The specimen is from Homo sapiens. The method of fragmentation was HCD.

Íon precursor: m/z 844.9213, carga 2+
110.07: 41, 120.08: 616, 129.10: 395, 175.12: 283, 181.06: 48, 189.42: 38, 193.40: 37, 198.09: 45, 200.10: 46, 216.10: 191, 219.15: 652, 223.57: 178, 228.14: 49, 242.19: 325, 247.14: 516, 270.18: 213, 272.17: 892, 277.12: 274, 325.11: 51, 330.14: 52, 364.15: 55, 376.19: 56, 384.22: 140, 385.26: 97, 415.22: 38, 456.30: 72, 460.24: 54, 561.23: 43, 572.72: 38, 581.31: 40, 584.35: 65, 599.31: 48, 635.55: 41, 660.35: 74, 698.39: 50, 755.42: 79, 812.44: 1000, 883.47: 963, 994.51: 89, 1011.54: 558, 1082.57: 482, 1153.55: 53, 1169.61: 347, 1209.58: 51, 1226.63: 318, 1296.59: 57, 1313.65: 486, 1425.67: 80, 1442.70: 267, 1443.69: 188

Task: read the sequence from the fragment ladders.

The precursor has m/z 844.9213 and charge 2+, which gives a neutral mass of 1687.828 Da.

y ladder, starting at 19.018 for water plus a proton, read from the C-terminus:
y1 175.12: +156.10 = R
y2 272.17: +97.05 = P
y3 385.26: +113.09 = L/I
y4 456.30: +71.04 = A
y5 584.35: +128.05 = Q
y6 698.39: +114.04 = N
y7 755.42: +57.03 = G
y8 812.44: +57.02 = G
y9 883.47: +71.03 = A
y10 1011.54: +128.07 = Q
y11 1082.57: +71.03 = A
y12 1169.61: +87.04 = S
y13 1226.63: +57.02 = G
y14 1313.65: +87.02 = S
y15 1442.70: +129.05 = E
From the end of the y ladder to the whole peptide (MH+): 246.14 = a gap that may be F + V (this step gives no order)

b ions, from the N-terminus, starting at a proton (1.007):
b2 247.14: +246.13 = a gap that may be F + V (this step gives no order)
b3 376.19: +129.05 = E

Sequence with mass gaps: <gap 246.13>ESGSAQAGGNQALPR. Mass does not tell L from I, so L stands for either.

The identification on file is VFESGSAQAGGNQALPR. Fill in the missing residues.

VF accounts for the 246.13 gap (calc. 246.137).
Its calculated mass is 1687.828 Da, and the precursor gives 1687.828.

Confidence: 0.99
Fragment assignments:
y8 812.44
y9 883.47
y2 272.17
a2 219.15
immonium F 120.08
y10 1011.54
b2 247.14
y14 1313.65
y11 1082.57
y12 1169.61
y13 1226.63
y1 175.12
internal FE 277.12
y15 1442.70
internal GSA 216.10
y3 385.26
y10-NH3 994.51
y15-NH3 1425.67
y7 755.42
y4 456.30
y5 584.35
b3 376.19
internal FES 364.15
y6 698.39
internal AQ 200.10
internal GSA-H2O 198.09